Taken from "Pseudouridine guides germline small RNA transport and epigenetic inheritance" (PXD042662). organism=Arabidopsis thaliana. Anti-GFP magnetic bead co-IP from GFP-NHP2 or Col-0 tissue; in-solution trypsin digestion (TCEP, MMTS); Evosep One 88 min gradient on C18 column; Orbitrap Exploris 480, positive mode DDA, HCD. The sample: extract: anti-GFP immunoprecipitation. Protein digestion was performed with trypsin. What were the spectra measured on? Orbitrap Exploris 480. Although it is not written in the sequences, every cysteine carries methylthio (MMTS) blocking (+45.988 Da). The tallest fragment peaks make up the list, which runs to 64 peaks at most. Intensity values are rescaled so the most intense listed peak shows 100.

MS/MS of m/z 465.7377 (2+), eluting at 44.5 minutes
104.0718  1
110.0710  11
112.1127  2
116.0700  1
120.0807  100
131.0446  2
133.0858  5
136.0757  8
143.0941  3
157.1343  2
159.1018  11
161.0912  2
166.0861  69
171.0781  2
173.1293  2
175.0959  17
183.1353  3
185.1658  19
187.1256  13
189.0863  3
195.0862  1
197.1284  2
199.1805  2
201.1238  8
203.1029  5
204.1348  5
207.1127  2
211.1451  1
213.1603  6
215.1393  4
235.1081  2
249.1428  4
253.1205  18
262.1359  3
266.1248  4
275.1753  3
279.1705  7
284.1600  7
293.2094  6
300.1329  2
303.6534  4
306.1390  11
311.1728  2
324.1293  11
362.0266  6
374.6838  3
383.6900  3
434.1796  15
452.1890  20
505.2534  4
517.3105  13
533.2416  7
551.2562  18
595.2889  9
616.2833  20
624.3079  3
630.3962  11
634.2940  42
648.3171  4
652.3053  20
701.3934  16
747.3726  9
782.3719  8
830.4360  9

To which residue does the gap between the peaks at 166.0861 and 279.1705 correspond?
The observed gap, 113.0844, agrees with the residue mass of leucine or isoleucine (L/I), 113.0841.

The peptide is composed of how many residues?
8 residues.

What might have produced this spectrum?
EGHQVTLF (98%)

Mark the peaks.
y1 166.09; y2 279.17; b3 324.13; b4 452.19; b5 551.26; b6 652.31; b4-H2O 434.18; b5-H2O 533.24; b6-H2O 634.29; b7-H2O 747.37; b7-NH3(2+) 374.68; a6 624.31; int VT-CO 173.13; int GH 195.09; int TL-H2O 197.13; int VT 201.12; int TL 215.14; int HQ 266.12; Imm-H 110.07; Imm-F 120.08

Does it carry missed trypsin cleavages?
Count: 0.

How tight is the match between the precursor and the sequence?
Calc. m/z 465.7376, error +0.2 ppm.

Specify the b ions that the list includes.
b3, b4, b5 and b6.